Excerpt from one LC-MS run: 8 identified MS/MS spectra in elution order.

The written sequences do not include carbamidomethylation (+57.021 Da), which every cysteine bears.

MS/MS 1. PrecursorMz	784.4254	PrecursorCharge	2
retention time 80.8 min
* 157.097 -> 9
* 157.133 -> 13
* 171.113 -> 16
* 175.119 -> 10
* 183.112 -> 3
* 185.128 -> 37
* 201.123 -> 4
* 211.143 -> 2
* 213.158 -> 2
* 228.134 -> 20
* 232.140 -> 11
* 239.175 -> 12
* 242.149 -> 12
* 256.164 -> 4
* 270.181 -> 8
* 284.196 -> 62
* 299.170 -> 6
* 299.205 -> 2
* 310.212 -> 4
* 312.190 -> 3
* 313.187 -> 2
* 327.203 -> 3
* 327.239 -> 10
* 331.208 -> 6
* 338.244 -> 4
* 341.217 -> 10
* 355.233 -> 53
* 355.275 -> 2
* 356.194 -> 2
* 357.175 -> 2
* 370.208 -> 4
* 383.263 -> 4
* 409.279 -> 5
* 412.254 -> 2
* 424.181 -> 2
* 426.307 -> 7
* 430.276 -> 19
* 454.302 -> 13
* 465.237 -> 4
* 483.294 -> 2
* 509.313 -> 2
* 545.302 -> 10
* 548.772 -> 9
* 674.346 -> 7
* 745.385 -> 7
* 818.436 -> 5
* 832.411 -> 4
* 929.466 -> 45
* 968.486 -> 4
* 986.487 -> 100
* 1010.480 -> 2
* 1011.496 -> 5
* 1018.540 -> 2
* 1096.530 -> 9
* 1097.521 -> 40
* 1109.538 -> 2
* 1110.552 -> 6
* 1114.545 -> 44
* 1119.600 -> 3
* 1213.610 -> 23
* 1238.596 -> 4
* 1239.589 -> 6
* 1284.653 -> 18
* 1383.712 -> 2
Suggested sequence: ALVAVQGPSAEDVVGR
ID confidence: 0.99
Explained intensity: 84% | Backbone bonds with an ion: 14 of 15 | Measured neutral mass: 1566.836 Da
Marked peaks: 157.097 -> internal VG | 157.133 -> a2 | 171.113 -> internal VA | 175.119 -> y1 | 185.128 -> b2 | 213.158 -> internal LV | 228.134 -> internal VQ | 232.140 -> y2 | 256.164 -> internal VVG | 270.181 -> internal VAV | 284.196 -> b3 | 299.170 -> internal AVQ | 327.239 -> a4 | 331.208 -> y3 | 355.233 -> b4 | 356.194 -> internal AVQG | 383.263 -> internal LVAV | 426.307 -> a5 | 430.276 -> y4 | 454.302 -> b5 | 465.237 -> y9^2 | 545.302 -> y5 | 548.772 -> y11-H2O^2 | 674.346 -> y6 | 745.385 -> y7 | 832.411 -> y8 | 929.466 -> y9 | 986.487 -> y10 | 1096.530 -> y11-H2O | 1097.521 -> y11-NH3 | 1114.545 -> y11 | 1213.610 -> y12 | 1284.653 -> y13 | 1383.712 -> y14

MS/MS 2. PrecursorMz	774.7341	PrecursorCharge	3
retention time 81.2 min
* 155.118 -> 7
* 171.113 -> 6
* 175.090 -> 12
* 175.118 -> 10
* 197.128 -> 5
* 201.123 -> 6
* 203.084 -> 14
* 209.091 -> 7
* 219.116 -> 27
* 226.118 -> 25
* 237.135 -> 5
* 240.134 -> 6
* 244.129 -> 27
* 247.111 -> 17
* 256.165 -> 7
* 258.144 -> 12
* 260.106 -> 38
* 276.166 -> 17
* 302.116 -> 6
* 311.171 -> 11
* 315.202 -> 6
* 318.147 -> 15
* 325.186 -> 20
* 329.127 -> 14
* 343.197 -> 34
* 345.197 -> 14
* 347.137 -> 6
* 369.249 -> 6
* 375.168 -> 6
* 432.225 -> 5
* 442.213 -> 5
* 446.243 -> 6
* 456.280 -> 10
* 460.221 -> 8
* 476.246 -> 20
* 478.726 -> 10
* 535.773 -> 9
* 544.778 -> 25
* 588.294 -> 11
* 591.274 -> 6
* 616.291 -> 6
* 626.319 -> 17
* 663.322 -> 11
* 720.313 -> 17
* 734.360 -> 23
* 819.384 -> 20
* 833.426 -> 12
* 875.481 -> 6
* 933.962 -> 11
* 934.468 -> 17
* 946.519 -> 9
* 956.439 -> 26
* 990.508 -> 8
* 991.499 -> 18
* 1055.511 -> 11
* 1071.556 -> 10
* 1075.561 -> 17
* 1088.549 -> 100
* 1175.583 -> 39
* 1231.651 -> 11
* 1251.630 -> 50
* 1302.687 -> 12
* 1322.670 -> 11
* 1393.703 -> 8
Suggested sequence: DKVIGSSLEAAPVVHVEDAETR
ID confidence: 0.99
Explained intensity: 42% | Backbone bonds with an ion: 14 of 21 | Measured neutral mass: 2321.180 Da
Marked peaks: 175.118 -> y1 | 226.118 -> b2-H2O | 240.134 -> internal AAP | 244.129 -> b2 | 258.144 -> internal IGS | 276.166 -> y2 | 315.202 -> a3 | 325.186 -> b3-H2O | 343.197 -> b3 | 456.280 -> b4 | 476.246 -> y4 | 478.726 -> y8^2 | 591.274 -> y5 | 626.319 -> y11^2 | 720.313 -> y6 | 819.384 -> y7 | 933.962 -> y18^2 | 934.468 -> y18^2 13C | 956.439 -> y8 | 990.508 -> y19^2 | 1055.511 -> y9 | 1071.556 -> b11 | 1251.630 -> y11 | 1322.670 -> y12 | 1393.703 -> y13
Further peaks fit a co-eluting peptide: AMGLSPGTVATQMQR (2+, m/z 774.38): 203.084 -> b2 | 260.106 -> b3 | 460.221 -> b5 | 663.322 -> y5 | 734.360 -> y6 | 833.426 -> y7 | 991.499 -> y9 | 1088.549 -> y10 | 1175.583 -> y11

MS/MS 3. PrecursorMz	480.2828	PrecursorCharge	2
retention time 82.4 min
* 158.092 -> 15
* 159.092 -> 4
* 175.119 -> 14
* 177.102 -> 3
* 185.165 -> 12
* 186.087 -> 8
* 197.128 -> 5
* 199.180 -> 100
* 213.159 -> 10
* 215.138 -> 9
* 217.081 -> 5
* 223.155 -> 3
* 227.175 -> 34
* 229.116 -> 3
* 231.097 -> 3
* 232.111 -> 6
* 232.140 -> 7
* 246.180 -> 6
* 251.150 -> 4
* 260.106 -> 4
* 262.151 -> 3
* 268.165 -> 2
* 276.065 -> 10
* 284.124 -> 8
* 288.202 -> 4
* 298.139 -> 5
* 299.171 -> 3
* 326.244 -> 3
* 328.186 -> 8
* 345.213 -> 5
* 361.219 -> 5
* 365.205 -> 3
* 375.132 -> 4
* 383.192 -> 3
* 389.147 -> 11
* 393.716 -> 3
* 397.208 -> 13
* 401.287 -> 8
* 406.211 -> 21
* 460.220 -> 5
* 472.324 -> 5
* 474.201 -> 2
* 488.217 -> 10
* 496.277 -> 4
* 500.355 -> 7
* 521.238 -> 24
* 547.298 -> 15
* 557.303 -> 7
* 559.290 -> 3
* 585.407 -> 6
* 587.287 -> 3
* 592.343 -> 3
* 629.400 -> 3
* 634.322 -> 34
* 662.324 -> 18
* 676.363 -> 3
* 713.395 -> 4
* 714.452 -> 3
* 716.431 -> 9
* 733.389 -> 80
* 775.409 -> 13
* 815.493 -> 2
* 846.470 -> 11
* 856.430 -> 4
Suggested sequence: LIVLDCVK
ID confidence: 0.99
Explained intensity: 60% | Backbone bonds with an ion: 6 of 7 | Measured neutral mass: 958.551 Da
Marked peaks: 185.165 -> internal IV-CO | 199.180 -> a2 | 213.159 -> internal IV | 227.175 -> b2 | 229.116 -> internal LD | 232.111 -> internal CV-CO | 246.180 -> y2 | 260.106 -> internal CV | 276.065 -> internal DC | 326.244 -> b3 | 328.186 -> internal VLD | 375.132 -> internal DCV | 389.147 -> internal LDC | 406.211 -> y3 | 488.217 -> internal VLDC | 521.238 -> y4 | 634.322 -> y5 | 733.389 -> y6 | 846.470 -> y7

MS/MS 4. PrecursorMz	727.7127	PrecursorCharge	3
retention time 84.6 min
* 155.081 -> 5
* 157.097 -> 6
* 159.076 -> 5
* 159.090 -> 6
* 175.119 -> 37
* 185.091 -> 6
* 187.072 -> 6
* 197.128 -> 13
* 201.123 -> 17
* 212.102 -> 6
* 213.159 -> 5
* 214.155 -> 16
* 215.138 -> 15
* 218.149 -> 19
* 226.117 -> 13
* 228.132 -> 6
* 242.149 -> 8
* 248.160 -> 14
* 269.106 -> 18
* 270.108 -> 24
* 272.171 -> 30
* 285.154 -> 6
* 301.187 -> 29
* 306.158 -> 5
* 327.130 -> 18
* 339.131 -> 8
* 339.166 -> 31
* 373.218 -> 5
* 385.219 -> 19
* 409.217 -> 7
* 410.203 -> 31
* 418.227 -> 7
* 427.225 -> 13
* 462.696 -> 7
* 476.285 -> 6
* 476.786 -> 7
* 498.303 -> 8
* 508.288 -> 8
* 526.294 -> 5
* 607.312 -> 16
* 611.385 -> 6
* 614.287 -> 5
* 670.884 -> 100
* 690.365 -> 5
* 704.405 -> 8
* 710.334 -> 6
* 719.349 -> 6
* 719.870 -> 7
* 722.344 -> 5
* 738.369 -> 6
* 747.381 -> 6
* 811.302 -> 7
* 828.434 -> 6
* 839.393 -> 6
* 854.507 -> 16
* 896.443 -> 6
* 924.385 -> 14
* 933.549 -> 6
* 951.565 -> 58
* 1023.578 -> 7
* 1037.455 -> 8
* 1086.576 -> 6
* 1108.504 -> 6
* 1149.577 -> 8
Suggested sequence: QLNAVYGGPGDSAPSGVLLHTK
ID confidence: 0.90
Explained intensity: 39% | Backbone bonds with an ion: 9 of 21 | Measured neutral mass: 2180.116 Da
Marked peaks: 212.102 -> internal GGP | 214.155 -> a2 | 242.149 -> b2 | 248.160 -> y2 | 270.108 -> internal PGD | 285.154 -> internal NAV | 327.130 -> internal GPGD | 339.166 -> b3-NH3 | 385.219 -> y3 | 409.217 -> b4-H2O | 410.203 -> b4-NH3 | 427.225 -> b4 | 476.285 -> y9^2 | 476.786 -> y9^2 13C | 498.303 -> y4 | 508.288 -> b5-H2O | 526.294 -> b5 | 611.385 -> y5 | 738.369 -> y16-NH3^2 | 854.507 -> y8 | 933.549 -> y9-H2O | 951.565 -> y9

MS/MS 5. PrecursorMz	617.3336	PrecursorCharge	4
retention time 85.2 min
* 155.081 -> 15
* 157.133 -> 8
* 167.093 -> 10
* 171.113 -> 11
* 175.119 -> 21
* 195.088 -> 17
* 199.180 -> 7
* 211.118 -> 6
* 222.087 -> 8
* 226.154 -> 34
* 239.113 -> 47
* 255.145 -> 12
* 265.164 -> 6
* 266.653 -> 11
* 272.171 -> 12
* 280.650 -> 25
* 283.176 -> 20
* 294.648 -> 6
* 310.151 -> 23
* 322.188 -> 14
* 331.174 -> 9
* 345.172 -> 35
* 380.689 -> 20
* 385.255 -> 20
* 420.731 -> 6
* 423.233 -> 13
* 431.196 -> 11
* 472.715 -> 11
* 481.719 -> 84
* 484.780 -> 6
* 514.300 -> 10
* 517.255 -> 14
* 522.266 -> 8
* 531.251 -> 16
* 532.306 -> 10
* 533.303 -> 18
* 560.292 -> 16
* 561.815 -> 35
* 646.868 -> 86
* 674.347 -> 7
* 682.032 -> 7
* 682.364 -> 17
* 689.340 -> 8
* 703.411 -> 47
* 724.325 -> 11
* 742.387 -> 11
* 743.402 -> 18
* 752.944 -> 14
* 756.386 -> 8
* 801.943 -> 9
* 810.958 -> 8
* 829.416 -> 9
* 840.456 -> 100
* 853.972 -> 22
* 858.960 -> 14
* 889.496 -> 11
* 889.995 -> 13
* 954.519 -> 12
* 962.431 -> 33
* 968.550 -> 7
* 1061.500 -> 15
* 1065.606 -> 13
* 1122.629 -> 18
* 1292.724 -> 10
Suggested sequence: THALHEASDVLGLGPKPTQELPR
ID confidence: 0.99
Explained intensity: 83% | Backbone bonds with an ion: 18 of 22 | Measured neutral mass: 2465.305 Da
Marked peaks: 155.081 -> internal GP | 171.113 -> internal LG | 175.119 -> y1 | 211.118 -> a2 | 226.154 -> internal PK | 239.113 -> b2 | 255.145 -> y2-NH3 | 272.171 -> y2 | 280.650 -> b5^2 | 283.176 -> internal GPK | 310.151 -> b3 | 322.188 -> internal HAL | 345.172 -> b6^2 | 380.689 -> b7^2 | 385.255 -> y3 | 420.731 -> y7^2 | 423.233 -> b4 | 472.715 -> b9-H2O^2 | 481.719 -> b9^2 | 484.780 -> y8^2 | 514.300 -> y4 | 531.251 -> b10^2 | 533.303 -> y9^2 | 560.292 -> b5 | 561.815 -> y10^2 | 646.868 -> y12^2 | 682.032 -> y19^3 | 682.364 -> y19^3 13C | 689.340 -> b6 | 703.411 -> y13^2 | 743.402 -> y6 | 752.944 -> y14^2 | 801.943 -> y15-NH3^2 | 840.456 -> y7 | 853.972 -> y16^2 | 889.496 -> y17^2 | 889.995 -> y17^2 13C | 962.431 -> b9 | 968.550 -> y8 | 1061.500 -> b10 | 1065.606 -> y9 | 1122.629 -> y10 | 1292.724 -> y12

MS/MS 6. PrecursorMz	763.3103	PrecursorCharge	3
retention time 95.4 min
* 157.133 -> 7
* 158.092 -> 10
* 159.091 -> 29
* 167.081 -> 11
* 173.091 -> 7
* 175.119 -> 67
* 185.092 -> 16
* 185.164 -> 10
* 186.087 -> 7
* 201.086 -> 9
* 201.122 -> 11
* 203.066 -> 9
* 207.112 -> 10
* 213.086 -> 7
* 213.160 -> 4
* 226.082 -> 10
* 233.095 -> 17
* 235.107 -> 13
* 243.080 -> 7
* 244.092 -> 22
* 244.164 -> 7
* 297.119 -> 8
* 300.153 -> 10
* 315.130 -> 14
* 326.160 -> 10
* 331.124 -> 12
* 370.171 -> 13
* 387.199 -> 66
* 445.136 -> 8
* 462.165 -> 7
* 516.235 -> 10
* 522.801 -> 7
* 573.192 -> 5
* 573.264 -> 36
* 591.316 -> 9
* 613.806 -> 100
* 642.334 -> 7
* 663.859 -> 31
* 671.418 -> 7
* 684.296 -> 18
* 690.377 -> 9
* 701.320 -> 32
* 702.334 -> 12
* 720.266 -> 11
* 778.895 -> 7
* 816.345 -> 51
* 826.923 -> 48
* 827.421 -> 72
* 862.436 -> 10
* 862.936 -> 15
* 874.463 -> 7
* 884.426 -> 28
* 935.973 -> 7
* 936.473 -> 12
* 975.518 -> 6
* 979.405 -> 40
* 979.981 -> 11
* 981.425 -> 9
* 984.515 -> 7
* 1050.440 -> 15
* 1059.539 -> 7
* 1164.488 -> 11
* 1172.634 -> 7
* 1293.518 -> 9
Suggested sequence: EMSDQFWAENAYDQGEPDR
ID confidence: 0.99
Explained intensity: 54% | Backbone bonds with an ion: 10 of 18 | Measured neutral mass: 2286.909 Da
Marked peaks: 158.092 -> y1-NH3 | 159.091 -> immonium W | 173.091 -> internal AE-CO | 175.119 -> y1 | 185.092 -> internal PD-CO | 186.087 -> internal NA | 201.086 -> internal AE | 203.066 -> internal SD | 207.112 -> internal AY-CO | 213.086 -> internal PD | 233.095 -> a2 | 235.107 -> internal AY | 243.080 -> b2-H2O | 244.092 -> internal DQ | 297.119 -> internal AEN-H2O | 315.130 -> internal AEN | 331.124 -> internal SDQ | 370.171 -> y3-NH3 | 387.199 -> y3 | 445.136 -> b4-H2O | 462.165 -> internal MSDQ | 516.235 -> y4 | 573.192 -> b5-H2O | 573.264 -> y5 | 684.296 -> y6-NH3 | 701.320 -> y6 | 720.266 -> b6-H2O | 816.345 -> y7 | 979.405 -> y8 | 1050.440 -> y9 | 1164.488 -> y10 | 1293.518 -> y11

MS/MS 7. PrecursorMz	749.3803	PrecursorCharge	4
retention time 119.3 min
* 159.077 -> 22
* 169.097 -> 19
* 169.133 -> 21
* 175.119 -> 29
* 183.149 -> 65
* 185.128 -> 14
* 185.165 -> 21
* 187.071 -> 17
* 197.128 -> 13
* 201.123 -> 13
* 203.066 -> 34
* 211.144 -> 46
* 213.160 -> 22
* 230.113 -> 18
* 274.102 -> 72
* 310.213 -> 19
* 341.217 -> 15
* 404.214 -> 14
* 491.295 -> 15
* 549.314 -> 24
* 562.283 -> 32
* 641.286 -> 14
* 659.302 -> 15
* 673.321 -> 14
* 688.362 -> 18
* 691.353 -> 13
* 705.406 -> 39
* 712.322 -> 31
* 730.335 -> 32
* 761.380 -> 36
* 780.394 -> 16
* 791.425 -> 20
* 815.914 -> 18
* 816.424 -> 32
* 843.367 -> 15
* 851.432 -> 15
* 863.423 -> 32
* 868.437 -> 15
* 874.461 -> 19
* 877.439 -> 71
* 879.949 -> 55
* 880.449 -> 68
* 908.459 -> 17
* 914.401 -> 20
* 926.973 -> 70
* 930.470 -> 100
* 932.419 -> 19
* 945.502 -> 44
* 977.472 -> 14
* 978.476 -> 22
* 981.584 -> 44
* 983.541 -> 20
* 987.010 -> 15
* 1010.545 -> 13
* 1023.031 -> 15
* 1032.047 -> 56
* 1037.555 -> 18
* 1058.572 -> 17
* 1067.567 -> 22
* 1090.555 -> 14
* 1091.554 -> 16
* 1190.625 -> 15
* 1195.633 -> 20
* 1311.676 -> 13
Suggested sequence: DATQTAAAMAPIVGDSLADHLALAQGTGAEK
ID confidence: 0.90
Explained intensity: 41% | Backbone bonds with an ion: 16 of 30 | Measured neutral mass: 2993.492 Da
Marked peaks: 159.077 -> a2 | 187.071 -> b2 | 230.113 -> internal TGA | 310.213 -> internal PIV | 404.214 -> y4 | 562.283 -> y6 | 641.286 -> b7-H2O | 659.302 -> b7 | 673.321 -> y7-NH3 | 688.362 -> y21^3 | 691.353 -> y14^2 | 712.322 -> b8-H2O | 730.335 -> b8 | 761.380 -> y8 | 791.425 -> y16^2 | 843.367 -> b9-H2O | 868.437 -> y18-H2O^2 | 874.461 -> y9 | 877.439 -> y18^2 | 914.401 -> b10-H2O | 926.973 -> y19^2 | 932.419 -> b10 | 945.502 -> y10 | 1023.031 -> y21-H2O^2 | 1032.047 -> y21^2 | 1058.572 -> y11 | 1067.567 -> y22^2 | 1195.633 -> y12

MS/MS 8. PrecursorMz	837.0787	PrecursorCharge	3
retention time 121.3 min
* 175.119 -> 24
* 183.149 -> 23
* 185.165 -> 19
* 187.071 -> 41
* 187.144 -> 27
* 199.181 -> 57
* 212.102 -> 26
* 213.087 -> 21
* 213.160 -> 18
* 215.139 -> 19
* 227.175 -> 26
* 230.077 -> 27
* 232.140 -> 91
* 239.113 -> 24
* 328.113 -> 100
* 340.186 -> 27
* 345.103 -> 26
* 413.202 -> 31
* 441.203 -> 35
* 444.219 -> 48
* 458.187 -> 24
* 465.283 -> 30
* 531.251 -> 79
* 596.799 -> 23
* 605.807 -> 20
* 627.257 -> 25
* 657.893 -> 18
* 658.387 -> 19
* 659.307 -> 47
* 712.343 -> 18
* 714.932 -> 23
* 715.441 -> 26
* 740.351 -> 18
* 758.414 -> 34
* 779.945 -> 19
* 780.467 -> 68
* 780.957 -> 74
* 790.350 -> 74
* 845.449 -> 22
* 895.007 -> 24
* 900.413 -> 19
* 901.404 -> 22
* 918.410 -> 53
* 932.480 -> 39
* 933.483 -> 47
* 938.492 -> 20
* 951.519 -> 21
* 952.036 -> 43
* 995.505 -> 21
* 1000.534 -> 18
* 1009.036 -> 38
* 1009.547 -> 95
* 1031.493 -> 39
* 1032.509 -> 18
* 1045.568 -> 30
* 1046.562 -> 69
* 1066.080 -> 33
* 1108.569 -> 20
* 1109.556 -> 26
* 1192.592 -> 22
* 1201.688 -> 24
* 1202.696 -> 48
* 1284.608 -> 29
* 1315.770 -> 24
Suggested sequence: EGIPDDIPLELGTQLQMQSPDGR
ID confidence: 0.99
Explained intensity: 32% | Backbone bonds with an ion: 11 of 22 | Measured neutral mass: 2508.214 Da
Marked peaks: 175.119 -> y1 | 187.071 -> b2 | 232.140 -> y2 | 328.113 -> internal PDD | 340.186 -> internal PLE | 444.219 -> y4 | 531.251 -> y5 | 627.257 -> b6 | 659.307 -> y6 | 740.351 -> b7 | 790.350 -> y7 | 918.410 -> y8 | 933.483 -> y17-NH3^2 | 1031.493 -> y9

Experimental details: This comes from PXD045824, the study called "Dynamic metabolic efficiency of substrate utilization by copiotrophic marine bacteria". The study covers Alteromonas macleodii and Ruegeria pomeroyi DSS-3. Recorded for this sample: strain: DSS-3; material: cells; medium: acetate. Proteins were subjected to digestion with trypsin. The mass spectrometer was Orbitrap Fusion.